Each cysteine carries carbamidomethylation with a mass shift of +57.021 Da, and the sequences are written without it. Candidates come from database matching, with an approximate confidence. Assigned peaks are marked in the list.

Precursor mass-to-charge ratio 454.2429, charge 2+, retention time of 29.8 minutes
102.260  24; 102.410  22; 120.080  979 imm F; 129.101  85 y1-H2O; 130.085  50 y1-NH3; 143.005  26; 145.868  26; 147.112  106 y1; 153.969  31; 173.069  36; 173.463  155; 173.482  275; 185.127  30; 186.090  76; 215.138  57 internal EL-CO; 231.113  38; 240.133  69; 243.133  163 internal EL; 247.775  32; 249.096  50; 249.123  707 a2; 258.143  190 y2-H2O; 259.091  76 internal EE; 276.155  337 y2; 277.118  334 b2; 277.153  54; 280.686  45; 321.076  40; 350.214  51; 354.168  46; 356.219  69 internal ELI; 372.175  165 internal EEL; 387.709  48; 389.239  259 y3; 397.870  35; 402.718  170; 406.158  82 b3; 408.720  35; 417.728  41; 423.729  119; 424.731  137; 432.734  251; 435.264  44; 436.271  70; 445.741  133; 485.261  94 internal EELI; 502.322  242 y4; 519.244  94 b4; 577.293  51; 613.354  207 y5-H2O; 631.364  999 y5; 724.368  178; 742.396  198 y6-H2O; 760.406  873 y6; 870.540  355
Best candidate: FEELIEK
Posterior probability: 99%
Modifications: none
Chemical formula: C42H66N8O14
Calculated monoisotopic mass: 906.4698 Da
Error: +1.5 ppm
Intensity explained: 70%
Order not shown by the fragments: none

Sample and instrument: The specimen is from Schizosaccharomyces japonicus. Sample details: material: vegetative cells; genotype: parental strain (untagged); treatment: no bait (parental control); extract: streptavidin enrichment of biotinylated proteins. Proteolysis: trypsin. Instrument and fragmentation method: Orbitrap Fusion, HCD.